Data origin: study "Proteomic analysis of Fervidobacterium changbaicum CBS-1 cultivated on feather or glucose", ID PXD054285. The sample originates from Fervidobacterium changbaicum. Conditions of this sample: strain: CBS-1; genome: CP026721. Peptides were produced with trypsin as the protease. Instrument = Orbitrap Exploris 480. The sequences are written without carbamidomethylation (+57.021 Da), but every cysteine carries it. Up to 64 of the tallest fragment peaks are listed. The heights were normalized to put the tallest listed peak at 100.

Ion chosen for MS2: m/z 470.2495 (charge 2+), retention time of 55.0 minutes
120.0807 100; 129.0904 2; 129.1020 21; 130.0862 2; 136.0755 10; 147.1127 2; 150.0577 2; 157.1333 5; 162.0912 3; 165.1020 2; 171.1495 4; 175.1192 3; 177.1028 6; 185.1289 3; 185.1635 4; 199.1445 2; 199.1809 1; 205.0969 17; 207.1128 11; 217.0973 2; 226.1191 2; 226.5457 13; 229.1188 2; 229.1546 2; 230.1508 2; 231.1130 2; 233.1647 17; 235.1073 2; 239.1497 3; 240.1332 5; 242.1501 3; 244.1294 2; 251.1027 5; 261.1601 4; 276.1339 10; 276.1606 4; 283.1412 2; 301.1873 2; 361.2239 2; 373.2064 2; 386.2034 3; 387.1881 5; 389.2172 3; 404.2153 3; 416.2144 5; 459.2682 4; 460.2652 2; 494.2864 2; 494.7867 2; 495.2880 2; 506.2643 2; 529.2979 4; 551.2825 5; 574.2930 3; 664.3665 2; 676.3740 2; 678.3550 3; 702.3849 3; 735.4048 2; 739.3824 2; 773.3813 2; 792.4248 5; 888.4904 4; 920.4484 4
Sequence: FGALFQKE [99%]
Chemical formula: C45H66N10O12
Calculated monoisotopic mass: 938.4862 Da
Explained intensity: 53%
Protein match: Glycosyl transferase family 2 (CBS1_06835, A0ABX5QSG8)
Residues: 282-289
Order not fixed by the main ion series: F1-G2, Q6-E8
What each peak is: 120.0807: F immonium | 157.1333: int AL-CO | 177.1028: a2 | 185.1289: int AL | 205.0969: b2 | 233.1647: int LF-CO | 242.1501: int GAL | 261.1601: int LF | 276.1339: b3 | 361.2239: a4 | 386.2034: y3-H2O | 387.1881: y3-NH3 | 389.2172: b4 | 404.2153: y3 | 551.2825: y4 | 664.3665: y5 | 735.4048: y6
Likely co-fragmented peptide: FSAIVSVKDIGNR, charge 3, m/z 469.26; its peaks: 175.1192: y1 | 235.1073: b2 | 459.2682: y4 | 574.2930: y5 | 702.3849: y6 | 888.4904: y8